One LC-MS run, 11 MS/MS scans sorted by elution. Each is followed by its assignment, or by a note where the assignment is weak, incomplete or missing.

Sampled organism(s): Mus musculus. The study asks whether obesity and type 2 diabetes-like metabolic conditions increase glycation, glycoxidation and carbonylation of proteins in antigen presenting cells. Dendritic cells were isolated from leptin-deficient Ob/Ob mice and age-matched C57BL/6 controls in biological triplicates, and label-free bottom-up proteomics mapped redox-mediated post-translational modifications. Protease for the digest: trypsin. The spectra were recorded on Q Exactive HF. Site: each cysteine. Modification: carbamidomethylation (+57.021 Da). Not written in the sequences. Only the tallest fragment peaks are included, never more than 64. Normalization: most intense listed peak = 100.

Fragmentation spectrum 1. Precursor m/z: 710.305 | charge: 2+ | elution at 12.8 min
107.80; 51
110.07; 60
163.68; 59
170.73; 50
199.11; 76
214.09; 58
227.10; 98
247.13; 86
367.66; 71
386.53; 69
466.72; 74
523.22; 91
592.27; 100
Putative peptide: PEEVHHGEEEVE, 70% or other, 30%
Observed mass: 1418.595 Da
Assigned peaks:
ion	m/z
y2	247.13
b2	227.10
b5	592.27
a2	199.11
immonium H	110.07

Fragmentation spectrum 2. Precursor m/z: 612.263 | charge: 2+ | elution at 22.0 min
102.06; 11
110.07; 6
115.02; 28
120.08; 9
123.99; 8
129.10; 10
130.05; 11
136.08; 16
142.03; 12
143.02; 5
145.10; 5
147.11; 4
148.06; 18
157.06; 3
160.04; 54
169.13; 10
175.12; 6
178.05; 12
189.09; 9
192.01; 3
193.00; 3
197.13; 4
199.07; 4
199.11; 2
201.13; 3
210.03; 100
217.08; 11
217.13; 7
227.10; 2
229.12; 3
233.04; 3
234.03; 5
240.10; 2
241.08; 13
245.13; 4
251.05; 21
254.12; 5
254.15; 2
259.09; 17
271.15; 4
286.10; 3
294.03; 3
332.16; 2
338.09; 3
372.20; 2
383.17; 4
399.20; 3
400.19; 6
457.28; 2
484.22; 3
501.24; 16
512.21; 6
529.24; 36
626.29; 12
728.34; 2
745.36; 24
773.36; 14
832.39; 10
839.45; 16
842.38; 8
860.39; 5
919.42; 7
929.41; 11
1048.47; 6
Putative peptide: NREEPFSSEE, 99%
Explained intensity: 35%
Observed mass: 1222.511 Da
Peptide ends: one end was not made by the enzyme
Assigned peaks:
ion	m/z
y1	148.06
b2	271.15
b3	400.19
b4	529.24
b5	626.29
b6	773.36
b7	860.39
y1-H2O	130.05
y2-H2O	259.09
b2-NH3	254.12
b3-NH3	383.17
b4-NH3	512.21
b7-H2O	842.38
b8-H2O	929.41
a3	372.20
a4	501.24
a6	745.36
a7	832.39
internal PFS	332.16
immonium E	102.06
immonium F	120.08

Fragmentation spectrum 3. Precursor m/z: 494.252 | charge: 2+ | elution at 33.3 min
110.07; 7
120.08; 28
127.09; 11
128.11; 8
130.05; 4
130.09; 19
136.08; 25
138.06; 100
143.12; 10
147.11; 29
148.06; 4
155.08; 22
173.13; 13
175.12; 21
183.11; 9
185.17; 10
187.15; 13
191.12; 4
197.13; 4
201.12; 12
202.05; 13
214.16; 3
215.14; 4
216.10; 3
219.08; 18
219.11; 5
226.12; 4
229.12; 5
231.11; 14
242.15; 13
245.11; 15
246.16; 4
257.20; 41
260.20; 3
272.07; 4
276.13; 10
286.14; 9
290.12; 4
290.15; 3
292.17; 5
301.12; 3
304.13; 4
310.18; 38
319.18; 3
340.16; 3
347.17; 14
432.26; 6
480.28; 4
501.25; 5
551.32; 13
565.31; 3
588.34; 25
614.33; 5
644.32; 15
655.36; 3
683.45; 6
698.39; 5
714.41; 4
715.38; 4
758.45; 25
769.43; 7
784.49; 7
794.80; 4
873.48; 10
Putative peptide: AM(+15.99)AFAGIYK, 99%
Explained intensity: 36%
Observed mass: 986.489 Da
Peptide ends: one end was not made by the enzyme
Assigned peaks:
ion	m/z
y1	147.11
y2	310.18
y4	480.28
y5	551.32
y6	698.39
y7	769.43
b2	219.08
b3	290.12
y1-NH3	130.09
y2-H2O	292.17
b2-CH4SO	155.08
b3-CH4SO	226.12
b6-CH4SO	501.25
b7-CH4SO	614.33
internal AGI	242.15
internal FAG	276.13
internal AFA	290.15
internal AFAG	347.17
immonium F	120.08
immonium Y	136.08

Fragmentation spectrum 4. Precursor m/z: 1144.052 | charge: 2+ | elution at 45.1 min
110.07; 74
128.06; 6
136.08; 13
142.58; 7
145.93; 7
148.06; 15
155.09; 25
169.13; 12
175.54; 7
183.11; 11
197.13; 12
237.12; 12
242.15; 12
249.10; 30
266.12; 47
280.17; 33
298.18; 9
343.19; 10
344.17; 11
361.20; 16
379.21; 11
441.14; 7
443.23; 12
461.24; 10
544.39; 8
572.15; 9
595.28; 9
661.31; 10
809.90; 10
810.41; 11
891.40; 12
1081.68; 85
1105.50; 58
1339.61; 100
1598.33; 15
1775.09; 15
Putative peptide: HQITDTTNGHYAPVTYIQVE, 90%
Explained intensity: 66%
Observed mass: 2286.089 Da
Peptide ends: one end was not made by the enzyme
Assigned peaks:
ion	m/z
y1	148.06
b2	266.12
b3	379.21
b5	595.28
b10	1105.50
b12	1339.61
b2-NH3	249.10
b3-H2O	361.20
b12-H2O(2+)	661.31
b15-H2O(2+)	809.90
b16-H2O(2+)	891.40
internal PV-CO	169.13
internal PV	197.13
internal QI	242.15
internal PVT-H2O	280.17
internal PVT	298.18
internal PVTY	461.24
immonium H	110.07
immonium Y	136.08

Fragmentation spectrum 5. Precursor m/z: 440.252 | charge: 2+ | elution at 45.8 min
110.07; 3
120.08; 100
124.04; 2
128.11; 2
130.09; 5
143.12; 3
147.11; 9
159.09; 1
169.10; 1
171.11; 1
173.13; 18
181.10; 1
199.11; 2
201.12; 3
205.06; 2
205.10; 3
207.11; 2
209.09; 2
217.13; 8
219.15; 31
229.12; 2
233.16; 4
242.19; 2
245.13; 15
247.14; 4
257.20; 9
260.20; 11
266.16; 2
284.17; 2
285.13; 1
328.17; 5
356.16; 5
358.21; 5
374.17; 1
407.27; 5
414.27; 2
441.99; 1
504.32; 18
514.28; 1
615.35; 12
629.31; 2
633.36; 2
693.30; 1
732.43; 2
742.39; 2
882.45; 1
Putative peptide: FVEPFLK, 99%
Explained intensity: 76%
Observed mass: 878.489 Da
Peptide ends: one end was not made by the enzyme
Assigned peaks:
ion	m/z
y1	147.11
y2	260.20
y3	407.27
y4	504.32
y5	633.36
y6	732.43
b2	247.14
y1-NH3	130.09
y2-H2O	242.19
y5-H2O	615.35
a2	219.15
internal VE-CO	201.12
internal PF-CO	217.13
internal VE	229.12
internal PF	245.13
internal EPF-H2O	356.16
internal PFL	358.21
internal EPF	374.17
immonium F	120.08

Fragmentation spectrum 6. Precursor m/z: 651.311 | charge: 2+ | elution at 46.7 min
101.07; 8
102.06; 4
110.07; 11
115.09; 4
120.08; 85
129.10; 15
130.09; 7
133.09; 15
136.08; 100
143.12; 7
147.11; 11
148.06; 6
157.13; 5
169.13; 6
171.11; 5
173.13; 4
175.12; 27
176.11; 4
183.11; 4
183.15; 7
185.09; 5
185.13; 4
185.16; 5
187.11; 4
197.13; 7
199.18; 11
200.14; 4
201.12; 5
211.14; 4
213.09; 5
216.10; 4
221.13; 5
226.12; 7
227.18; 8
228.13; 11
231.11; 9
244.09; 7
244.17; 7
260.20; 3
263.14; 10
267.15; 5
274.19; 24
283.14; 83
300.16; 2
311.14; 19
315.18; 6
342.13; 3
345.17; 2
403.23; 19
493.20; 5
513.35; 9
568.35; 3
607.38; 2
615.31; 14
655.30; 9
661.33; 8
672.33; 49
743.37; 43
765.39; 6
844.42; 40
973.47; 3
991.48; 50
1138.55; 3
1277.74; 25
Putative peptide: YFFTAGPDEVR, 99%
Explained intensity: 66%
Observed mass: 1300.607 Da
Peptide ends: one end was not made by the enzyme
Assigned peaks:
ion	m/z
y1	175.12
y2	274.19
y3	403.23
y5	615.31
y6	672.33
y7	743.37
y8	844.42
y9	991.48
y10	1138.55
b2	311.14
y6-NH3	655.30
y9-H2O	973.47
a2	283.14
internal PD-CO	185.09
internal PD	213.09
internal AGP	226.12
immonium E	102.06
immonium F	120.08
immonium Y	136.08

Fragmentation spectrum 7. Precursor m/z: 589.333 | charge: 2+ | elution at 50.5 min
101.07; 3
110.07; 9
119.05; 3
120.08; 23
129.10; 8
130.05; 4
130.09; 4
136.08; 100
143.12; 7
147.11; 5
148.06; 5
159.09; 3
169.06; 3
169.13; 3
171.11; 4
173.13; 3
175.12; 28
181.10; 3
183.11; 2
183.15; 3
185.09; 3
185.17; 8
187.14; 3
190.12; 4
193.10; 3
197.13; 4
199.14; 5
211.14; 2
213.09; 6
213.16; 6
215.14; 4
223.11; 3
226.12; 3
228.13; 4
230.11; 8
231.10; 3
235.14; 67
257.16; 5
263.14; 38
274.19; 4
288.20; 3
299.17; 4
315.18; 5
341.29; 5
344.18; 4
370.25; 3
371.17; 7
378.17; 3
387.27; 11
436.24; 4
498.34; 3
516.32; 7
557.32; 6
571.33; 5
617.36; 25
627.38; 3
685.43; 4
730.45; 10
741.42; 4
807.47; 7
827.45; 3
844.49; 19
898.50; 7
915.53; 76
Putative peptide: YVANLTELVR, 99%
Explained intensity: 72%
Observed mass: 1176.651 Da
Peptide ends: one end was not made by the enzyme
Assigned peaks:
ion	m/z
y1	175.12
y2	274.19
y3	387.27
y4	516.32
y5	617.36
y6	730.45
y7	844.49
y8	915.53
b2	263.14
y2-NH3	257.16
y3-NH3	370.25
y8-NH3	898.50
a2	235.14
internal VA-CO	143.12
internal VA	171.11
internal LV-CO	185.17
internal LT-CO	187.14
internal LT-H2O	197.13
internal TE-H2O	213.09
internal LV	213.16
internal LT	215.14
internal NL	228.13
internal TE	231.10
internal ANL	299.17
internal LTE	344.18
immonium Y	136.08

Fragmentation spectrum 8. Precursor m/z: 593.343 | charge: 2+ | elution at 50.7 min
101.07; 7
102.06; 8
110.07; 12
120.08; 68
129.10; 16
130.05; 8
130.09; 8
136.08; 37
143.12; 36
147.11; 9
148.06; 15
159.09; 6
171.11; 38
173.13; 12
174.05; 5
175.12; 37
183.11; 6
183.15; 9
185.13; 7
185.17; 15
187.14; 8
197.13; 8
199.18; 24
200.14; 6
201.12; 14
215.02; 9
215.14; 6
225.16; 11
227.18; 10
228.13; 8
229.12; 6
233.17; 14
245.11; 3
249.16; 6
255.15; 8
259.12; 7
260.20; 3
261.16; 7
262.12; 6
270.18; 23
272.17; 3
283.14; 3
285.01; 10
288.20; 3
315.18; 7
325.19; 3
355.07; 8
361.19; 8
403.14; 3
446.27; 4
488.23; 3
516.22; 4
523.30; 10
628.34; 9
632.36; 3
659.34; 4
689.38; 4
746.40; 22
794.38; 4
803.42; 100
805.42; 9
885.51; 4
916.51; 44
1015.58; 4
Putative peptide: GIVLGGGCALLR, 99%
Explained intensity: 39%
Observed mass: 1184.671 Da
Peptide ends: one end was not made by the enzyme
Assigned peaks:
ion	m/z
y1	175.12
y2	288.20
y5	632.36
y6	689.38
y7	746.40
y8	803.42
y9	916.51
y10	1015.58
b2	171.11
b3	270.18
a2	143.12
internal LGG	228.13

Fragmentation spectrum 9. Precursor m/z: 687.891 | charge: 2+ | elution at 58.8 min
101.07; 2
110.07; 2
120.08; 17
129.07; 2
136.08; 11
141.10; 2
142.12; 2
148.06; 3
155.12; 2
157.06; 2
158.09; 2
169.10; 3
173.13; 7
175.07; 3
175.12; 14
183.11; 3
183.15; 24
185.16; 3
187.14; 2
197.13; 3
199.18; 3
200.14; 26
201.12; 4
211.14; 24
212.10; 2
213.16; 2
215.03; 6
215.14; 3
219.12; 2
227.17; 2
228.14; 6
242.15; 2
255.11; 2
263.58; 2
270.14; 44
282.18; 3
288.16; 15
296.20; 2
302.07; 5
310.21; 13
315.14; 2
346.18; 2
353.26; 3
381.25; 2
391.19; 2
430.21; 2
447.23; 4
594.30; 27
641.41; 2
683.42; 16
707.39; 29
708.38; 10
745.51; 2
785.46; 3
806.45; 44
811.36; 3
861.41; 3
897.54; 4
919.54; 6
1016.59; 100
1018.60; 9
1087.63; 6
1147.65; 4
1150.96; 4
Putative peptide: SSIAPIVIFASNR, 99%
Explained intensity: 72%
Observed mass: 1373.767 Da
Peptide ends: one end was not made by the enzyme
Assigned peaks:
ion	m/z
y1	175.12
y4	447.23
y5	594.30
y6	707.39
y7	806.45
y8	919.54
y9	1016.59
y10	1087.63
b2	175.07
b3	288.16
y1-NH3	158.09
y4-NH3	430.21
b2-H2O	157.06
b3-H2O	270.14
internal AP-CO	141.10
internal AP	169.10
internal SI-CO	173.13
internal SI-H2O	183.11
internal PI-CO	183.15
internal IV-CO	185.16
internal SI	201.12
internal PI	211.14
internal IV	213.16
internal FA	219.12
internal IAP	282.18
internal PIV	310.21
internal APIV	381.25
immonium F	120.08

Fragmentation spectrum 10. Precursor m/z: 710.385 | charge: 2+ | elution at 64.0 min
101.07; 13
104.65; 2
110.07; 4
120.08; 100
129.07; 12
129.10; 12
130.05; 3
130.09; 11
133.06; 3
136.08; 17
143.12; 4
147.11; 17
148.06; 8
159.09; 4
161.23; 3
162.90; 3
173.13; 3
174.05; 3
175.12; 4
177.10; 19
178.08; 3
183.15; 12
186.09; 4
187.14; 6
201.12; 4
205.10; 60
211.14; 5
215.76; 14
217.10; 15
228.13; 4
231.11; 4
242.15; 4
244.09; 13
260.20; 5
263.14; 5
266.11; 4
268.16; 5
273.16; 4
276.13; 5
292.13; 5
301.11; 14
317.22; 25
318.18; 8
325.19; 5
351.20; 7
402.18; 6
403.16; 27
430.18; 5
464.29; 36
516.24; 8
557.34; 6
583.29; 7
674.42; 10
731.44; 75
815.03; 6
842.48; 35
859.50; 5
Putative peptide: FGAGDLQGPLFGLK, 99%
Explained intensity: 72%
Observed mass: 1418.755 Da
Peptide ends: one end was not made by the enzyme
Assigned peaks:
ion	m/z
y1	147.11
y2	260.20
y3	317.22
y4	464.29
y6	674.42
y7	731.44
y8	859.50
b2	205.10
b3	276.13
y1-H2O	129.10
y1-NH3	130.09
y8-NH3	842.48
b5-H2O	430.18
a2	177.10
internal GA	129.07
internal PL-CO	183.15
internal QG	186.09
internal PL	211.14
internal LQ	242.15
internal AGD	244.09
internal GPL	268.16
internal GAGD	301.11
internal LFG	318.18
immonium Q	101.07
immonium F	120.08

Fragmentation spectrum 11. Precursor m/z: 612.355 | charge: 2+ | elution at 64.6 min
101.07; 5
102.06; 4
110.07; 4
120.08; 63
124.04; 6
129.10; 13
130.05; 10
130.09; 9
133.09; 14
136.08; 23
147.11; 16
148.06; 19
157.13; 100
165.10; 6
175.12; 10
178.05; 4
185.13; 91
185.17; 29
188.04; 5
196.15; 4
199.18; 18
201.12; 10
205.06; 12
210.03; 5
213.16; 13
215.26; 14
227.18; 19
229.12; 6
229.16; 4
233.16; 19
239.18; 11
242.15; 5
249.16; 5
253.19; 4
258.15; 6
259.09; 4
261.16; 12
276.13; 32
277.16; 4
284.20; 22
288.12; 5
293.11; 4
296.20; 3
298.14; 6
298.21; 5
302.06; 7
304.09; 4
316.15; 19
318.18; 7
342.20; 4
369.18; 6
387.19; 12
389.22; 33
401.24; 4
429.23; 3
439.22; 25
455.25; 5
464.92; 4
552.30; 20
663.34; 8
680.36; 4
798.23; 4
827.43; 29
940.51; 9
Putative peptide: ALVIFQLYEK, 99%
Explained intensity: 63%
Observed mass: 1222.695 Da
Peptide ends: one end was not made by the enzyme
Assigned peaks:
ion	m/z
y1	147.11
y3	439.22
y4	552.30
y5	680.36
y6	827.43
y7	940.51
b2	185.13
b3	284.20
y1-H2O	129.10
y1-NH3	130.09
y2-H2O	258.15
y5-NH3	663.34
a2	157.13
internal LV-CO	185.17
internal LV	213.16
internal IF-CO	233.16
internal QL	242.15
internal IF	261.16
internal YE	293.11
internal IFQ	389.22
immonium Q	101.07
immonium E	102.06
immonium F	120.08
immonium Y	136.08